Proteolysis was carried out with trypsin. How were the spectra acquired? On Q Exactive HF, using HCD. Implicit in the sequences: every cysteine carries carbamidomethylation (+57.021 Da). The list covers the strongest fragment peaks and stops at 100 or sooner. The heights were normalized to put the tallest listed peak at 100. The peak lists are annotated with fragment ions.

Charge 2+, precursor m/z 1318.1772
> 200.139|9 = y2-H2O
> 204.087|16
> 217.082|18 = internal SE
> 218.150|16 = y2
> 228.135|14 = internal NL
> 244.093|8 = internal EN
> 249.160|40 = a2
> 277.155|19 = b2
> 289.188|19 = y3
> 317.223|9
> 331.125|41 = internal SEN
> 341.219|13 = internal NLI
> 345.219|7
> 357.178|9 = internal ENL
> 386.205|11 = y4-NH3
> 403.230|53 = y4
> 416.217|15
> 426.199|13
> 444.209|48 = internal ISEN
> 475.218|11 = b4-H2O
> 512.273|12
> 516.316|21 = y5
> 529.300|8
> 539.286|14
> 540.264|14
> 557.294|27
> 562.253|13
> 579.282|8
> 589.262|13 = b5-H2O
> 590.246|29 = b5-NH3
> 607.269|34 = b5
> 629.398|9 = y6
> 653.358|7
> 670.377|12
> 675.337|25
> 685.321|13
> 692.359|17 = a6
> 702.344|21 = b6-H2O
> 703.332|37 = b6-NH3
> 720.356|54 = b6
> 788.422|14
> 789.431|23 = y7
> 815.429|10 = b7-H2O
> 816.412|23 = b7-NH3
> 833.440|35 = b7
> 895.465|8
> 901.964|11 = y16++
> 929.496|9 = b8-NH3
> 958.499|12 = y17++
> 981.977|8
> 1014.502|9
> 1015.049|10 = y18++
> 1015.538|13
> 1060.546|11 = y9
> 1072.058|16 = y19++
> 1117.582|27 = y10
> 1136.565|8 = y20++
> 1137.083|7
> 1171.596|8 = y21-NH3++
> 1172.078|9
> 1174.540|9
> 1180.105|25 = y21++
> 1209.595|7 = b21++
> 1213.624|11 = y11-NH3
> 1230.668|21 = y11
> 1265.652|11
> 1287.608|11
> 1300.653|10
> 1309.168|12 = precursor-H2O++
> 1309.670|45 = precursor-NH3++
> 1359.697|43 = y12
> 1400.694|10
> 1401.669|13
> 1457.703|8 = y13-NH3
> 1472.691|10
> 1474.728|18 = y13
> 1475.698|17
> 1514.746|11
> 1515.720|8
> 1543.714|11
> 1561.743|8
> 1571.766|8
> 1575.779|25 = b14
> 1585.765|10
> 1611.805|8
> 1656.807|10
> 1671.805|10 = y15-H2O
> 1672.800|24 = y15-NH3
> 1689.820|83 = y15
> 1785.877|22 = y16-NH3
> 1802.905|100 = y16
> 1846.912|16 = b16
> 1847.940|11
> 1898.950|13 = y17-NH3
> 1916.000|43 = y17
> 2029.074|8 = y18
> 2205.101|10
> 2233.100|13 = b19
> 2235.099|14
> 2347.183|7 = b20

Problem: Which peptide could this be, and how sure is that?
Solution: YISENLIINTDELGRDCLINAAK
Estimated confidence: 0.99
Next best: nothing close

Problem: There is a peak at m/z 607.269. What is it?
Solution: It is b5 at m/z 607.269: the first 5 residues (YISEN), charge 1+.